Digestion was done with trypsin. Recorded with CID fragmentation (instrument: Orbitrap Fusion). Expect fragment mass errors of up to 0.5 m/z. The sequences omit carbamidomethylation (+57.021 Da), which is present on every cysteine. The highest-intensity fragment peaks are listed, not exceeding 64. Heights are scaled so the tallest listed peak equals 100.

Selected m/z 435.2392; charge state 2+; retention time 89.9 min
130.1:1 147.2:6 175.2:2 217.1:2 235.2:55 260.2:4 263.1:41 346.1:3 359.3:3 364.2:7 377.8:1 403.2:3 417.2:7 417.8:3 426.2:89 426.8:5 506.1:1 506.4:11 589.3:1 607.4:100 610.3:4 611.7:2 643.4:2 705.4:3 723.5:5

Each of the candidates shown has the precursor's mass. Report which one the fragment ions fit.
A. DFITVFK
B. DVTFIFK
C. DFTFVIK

Candidate C. Looking at matched b and y ions, we get 5 for A, 3 for B and 10 for C.

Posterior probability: 99%
Annotated peaks:
mz,ion
147.2,y(1)+
235.2,a(2)+
260.2,y(2)+
263.1,b(2)+
346.1,b(3)-H2O+
359.3,y(3)+
364.2,b(3)+
426.2,parent-H2O++
506.4,y(4)+
589.3,y(5)-H2O+
607.4,y(5)+
610.3,b(5)+
705.4,b(6)-H2O+
723.5,b(6)+